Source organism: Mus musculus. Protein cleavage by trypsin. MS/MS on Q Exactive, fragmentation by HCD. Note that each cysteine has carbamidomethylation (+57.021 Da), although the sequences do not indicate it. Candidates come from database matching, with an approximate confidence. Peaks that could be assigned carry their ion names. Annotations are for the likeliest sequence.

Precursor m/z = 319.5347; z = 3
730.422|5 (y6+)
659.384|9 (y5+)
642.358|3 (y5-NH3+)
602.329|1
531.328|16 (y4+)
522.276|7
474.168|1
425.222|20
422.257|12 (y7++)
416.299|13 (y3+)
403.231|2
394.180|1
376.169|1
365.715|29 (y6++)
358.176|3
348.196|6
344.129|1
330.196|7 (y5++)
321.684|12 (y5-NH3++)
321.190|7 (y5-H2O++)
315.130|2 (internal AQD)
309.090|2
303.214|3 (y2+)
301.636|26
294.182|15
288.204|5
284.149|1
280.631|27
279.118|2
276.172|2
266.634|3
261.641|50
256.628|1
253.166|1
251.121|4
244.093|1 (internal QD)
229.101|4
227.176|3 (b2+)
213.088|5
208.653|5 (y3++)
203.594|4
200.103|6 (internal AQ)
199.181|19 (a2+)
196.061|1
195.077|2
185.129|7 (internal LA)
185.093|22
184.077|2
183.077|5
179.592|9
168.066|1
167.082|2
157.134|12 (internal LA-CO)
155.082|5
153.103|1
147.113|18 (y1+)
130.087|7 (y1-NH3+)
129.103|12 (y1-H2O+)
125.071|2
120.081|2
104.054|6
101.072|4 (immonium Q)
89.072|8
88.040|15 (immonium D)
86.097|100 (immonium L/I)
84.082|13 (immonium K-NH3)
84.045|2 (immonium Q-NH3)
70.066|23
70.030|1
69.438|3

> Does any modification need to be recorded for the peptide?
No, nothing to report.

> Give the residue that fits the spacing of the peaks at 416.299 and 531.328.
They sit 115.029 apart, and that matches aspartate (D) (residue mass 115.027).

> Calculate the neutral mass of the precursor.
(m/z − 1.00728) × 3 = 955.582 Da.

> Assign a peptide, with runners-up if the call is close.
1. LLAQDIRK: confident, 99%

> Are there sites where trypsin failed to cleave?
Cleavage did not occur after R7; the total is 1.

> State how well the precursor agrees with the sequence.
Expected m/z 319.5344; deviation +0.8 ppm.

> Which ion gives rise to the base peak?
You are looking at immonium L/I at m/z 86.097, which corresponds to the immonium ion of leucine or isoleucine.

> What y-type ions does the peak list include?
y1, y2, y3, y4, y5, y6 and y7.